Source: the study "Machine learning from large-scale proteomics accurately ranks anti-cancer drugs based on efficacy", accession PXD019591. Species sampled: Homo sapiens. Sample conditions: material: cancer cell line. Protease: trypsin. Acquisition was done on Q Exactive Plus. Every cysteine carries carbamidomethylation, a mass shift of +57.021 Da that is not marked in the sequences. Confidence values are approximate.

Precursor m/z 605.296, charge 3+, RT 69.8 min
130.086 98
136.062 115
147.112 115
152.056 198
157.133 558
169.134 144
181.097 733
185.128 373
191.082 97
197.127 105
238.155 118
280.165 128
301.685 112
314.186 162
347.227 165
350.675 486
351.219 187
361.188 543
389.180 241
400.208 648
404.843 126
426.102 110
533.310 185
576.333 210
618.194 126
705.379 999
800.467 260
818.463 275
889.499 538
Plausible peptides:
* ALS(+79.97)PLS(+79.97)PVAIEQTSLK, probable
Modifications: phosphorylation on S3 and phosphorylation on S6
Formula: C74H130N18O30P2
Calculated monoisotopic mass: 1812.8675 Da
Bonds covered: 7 of 15
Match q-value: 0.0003
Protein: Zinc finger protein 521 (ZNF521, Q96K83)
Residues: 603-618
Organism: Homo sapiens
Order not shown by the fragments: A1-L2, S3-V8, Q12-T13, S14-L15
Ions assigned:
130.086  y1-NH3
147.112  y1
157.133  a2
169.134  internal PV-CO
185.128  b2
197.127  internal PV
347.227  y3
576.333  y5
705.379  y6
818.463  y7
889.499  y8